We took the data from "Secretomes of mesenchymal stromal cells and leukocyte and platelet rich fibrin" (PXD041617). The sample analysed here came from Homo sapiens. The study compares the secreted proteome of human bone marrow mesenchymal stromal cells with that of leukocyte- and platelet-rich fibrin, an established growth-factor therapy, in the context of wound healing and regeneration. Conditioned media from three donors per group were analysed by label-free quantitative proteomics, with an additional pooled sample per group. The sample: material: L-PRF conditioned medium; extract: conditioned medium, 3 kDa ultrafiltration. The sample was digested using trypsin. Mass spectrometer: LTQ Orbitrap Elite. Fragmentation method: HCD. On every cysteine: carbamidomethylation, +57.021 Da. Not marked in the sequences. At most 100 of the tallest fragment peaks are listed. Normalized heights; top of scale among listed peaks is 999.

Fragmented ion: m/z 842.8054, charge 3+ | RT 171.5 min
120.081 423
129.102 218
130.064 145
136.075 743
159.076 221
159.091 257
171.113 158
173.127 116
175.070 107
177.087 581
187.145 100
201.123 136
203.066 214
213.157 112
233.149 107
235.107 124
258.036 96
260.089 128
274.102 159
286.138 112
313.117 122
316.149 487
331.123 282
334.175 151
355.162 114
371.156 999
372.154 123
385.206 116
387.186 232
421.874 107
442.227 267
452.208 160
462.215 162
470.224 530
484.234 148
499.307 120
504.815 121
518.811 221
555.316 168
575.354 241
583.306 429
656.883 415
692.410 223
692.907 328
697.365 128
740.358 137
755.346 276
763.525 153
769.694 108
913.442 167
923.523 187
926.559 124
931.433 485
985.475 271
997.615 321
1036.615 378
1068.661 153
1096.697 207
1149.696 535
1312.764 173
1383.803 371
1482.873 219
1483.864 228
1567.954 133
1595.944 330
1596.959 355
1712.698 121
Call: SDIAPVARLLIYAVLPTGDVIGDSA [90%]
Theoretical neutral mass: 2525.3741 Da
Error: +8.0 ppm
Explained intensity: 70%
Bond coverage: 14 of 24
Species: Homo sapiens
Precursor neutral mass: 2525.394 Da
Order taken from the database: S1-D2, A7-L9, P16-V20, I21-D23, S24-A25
Matched peaks: y2 (177.09), y5 (462.22), y10 (931.43), b2 (203.07), b3 (316.15), b4 (387.19), b5 (484.23), b6 (583.31), b9 (923.52), b10 (1036.62), b10++ (518.81), b11 (1149.70), b11++ (575.35), b12 (1312.76), b12++ (656.88), b13 (1383.80), b13++ (692.41), b14 (1482.87), b15 (1595.94), y2-H2O (159.08), y3-H2O (274.10), y4-H2O (331.12), a2 (175.07), a6 (555.32), a15 (1567.95), int. VA (171.11), int. VL (213.16), int. YA (235.11), int. GDS (260.09), int. IGD (286.14), int. YAV (334.18), int. PTGD (371.16), int. GDVI (385.21), int. PTGDV (470.22), Y immonium (136.08), b13++ 13C (692.91), b14 13C (1483.86), b15 13C (1596.96)